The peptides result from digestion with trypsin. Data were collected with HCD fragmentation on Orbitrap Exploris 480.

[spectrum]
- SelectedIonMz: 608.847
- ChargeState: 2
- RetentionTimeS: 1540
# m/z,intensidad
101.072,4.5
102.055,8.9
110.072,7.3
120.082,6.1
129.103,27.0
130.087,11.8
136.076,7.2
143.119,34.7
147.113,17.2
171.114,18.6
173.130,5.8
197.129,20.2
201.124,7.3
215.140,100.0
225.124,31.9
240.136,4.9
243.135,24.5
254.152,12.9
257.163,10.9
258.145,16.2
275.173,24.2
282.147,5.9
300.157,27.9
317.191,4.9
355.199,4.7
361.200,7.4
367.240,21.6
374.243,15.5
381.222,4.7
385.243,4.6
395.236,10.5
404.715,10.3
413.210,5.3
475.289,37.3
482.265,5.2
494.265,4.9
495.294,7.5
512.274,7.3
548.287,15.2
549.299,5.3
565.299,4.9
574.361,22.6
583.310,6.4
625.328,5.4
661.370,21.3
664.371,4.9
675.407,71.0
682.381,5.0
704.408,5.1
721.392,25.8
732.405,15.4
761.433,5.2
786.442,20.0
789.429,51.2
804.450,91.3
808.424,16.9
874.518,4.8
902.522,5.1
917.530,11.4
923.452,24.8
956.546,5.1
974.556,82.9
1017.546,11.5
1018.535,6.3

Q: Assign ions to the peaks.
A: 147.11 y1 +K; 275.17 y2 +Q; 374.24 y3 +V; 475.29 y4 +T; 574.36 y5 +V; 675.41 y6 +T; 804.45 y7 +E; 917.53 y8 +L; 974.56 y9 +G; 243.14 b2 +EL; 300.16 b3 +G; 129.10 y1-H2O; 130.09 y1-NH3; 257.16 y2-H2O; 258.15 y2-NH3; 786.44 y7-H2O; 956.55 y9-H2O; 225.12 b2-H2O; 282.15 b3-H2O; 625.33 b6-H2O; 102.06 a1; 215.14 a2; 143.12 internal LG-CO; 171.11 internal LG; 173.13 internal TV-CO; 201.12 internal TV; 101.07 imm Q

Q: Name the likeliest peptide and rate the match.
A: {"ELGLETVTVQK": "almost certain, 99%"}
Likely co-fragmented peptide: IRDYLAGLDSPEKGYK (3+, m/z 608.99): 495.29 y4; 548.29 b4; 661.37 b5; 721.39 y6; 732.41 b6; 789.43 b7; 808.42 y7; 923.45 y8; 1017.55 b9